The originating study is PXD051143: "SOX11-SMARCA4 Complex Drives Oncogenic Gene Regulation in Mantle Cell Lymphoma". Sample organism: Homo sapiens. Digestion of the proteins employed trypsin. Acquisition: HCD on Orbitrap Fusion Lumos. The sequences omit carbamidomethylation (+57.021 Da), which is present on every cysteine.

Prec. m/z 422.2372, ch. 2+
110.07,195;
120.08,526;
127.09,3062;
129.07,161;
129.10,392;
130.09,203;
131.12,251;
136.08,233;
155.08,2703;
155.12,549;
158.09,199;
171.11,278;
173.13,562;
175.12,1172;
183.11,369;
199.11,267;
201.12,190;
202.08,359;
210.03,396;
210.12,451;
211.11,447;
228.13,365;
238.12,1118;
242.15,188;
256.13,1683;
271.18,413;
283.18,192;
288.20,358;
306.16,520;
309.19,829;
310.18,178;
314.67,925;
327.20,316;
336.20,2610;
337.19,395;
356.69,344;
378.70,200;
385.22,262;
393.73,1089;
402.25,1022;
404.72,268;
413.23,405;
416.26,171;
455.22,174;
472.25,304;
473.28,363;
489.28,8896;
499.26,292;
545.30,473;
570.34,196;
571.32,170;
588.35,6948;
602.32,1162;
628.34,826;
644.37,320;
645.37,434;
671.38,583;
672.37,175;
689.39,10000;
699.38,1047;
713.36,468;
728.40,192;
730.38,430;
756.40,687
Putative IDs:
  GPTVSNIR [confident, 99%]
Mods: none; Chemical formula: C35H62N12O12; Theoretical neutral mass: 842.4610 Da; Error: -1.4 ppm; Share of listed intensity explained: 76%; Backbone bonds with an ion: 7 of 7; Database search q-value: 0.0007; Protein: Ribosome production factor 2 homolog (RPF2, Q9H7B2); Location: 169-176; Species: Homo sapiens
Assigned peaks: 175.12 = y1 | 288.20 = y2 | 402.25 = y3 | 489.28 = y4 | 588.35 = y5 | 689.39 = y6 | 393.73 = y7 2+ | 155.08 = b2 | 256.13 = b3 | 158.09 = y1-NH3 | 271.18 = y2-NH3 | 385.22 = y3-NH3 | 472.25 = y4-NH3 | 570.34 = y5-H2O | 571.32 = y5-NH3 | 671.38 = y6-H2O | 672.37 = y6-NH3 | 336.20 = y6-H2O 2+ | 238.12 = b3-H2O | 337.19 = b4-H2O | 127.09 = a2 | 228.13 = a3 | 413.23 = precursor-H2O 2+ | 171.11 = internal PT-CO | 173.13 = internal TV-CO | 183.11 = internal TV-H2O | 199.11 = internal PT | 201.12 = internal TV | 202.08 = internal SN